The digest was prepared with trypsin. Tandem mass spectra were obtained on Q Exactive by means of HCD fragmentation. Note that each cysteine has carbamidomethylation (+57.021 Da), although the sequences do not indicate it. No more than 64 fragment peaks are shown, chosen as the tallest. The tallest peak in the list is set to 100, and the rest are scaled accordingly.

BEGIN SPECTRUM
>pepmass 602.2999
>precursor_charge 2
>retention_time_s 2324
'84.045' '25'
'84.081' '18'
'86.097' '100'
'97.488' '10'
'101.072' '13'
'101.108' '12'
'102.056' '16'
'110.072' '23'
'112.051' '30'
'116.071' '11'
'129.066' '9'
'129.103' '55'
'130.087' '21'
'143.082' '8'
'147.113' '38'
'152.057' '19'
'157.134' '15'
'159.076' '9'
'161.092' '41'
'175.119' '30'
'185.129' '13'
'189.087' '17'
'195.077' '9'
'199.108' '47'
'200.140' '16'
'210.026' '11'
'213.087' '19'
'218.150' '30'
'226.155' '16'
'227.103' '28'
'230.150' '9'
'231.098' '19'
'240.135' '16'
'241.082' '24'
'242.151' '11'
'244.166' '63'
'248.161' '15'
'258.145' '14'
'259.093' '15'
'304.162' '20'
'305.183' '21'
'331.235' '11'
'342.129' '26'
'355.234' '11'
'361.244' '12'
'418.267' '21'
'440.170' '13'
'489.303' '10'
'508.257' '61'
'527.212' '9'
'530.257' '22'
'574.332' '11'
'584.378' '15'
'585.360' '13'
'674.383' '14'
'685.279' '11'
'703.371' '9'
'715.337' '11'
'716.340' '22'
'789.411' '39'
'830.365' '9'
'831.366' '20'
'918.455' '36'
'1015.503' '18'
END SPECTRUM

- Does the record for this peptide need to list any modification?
  None.

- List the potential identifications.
  TSPEDANSAIAK (99%)

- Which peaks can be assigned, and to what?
  84.045 [imm. E-H2O], 84.081 [imm. K-NH3], 86.097 [imm. L/I], 101.108 [imm. K], 102.056 [imm. E], 129.103 [y1-H2O], 130.087 [y1-NH3], 147.113 [y1], 161.092 [a2], 189.087 [b2], 200.140 [y2-H2O], 218.150 [y2], 258.145 [a3], 331.235 [y3], 342.129 [internal-PED], 489.303 [y5], 508.257 [y10++], 527.212 [internal-PEDAN], 674.383 [y7], 789.411 [y8], 918.455 [y9], 1015.503 [y10]

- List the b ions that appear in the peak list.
  b2.

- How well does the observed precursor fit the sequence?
  m/z calculated: 602.2962. Resulting error: +6.1 ppm.

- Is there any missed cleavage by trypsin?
  Zero missed sites.

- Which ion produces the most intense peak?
  It is imm. L/I at m/z 86.097: the immonium ion of leucine or isoleucine.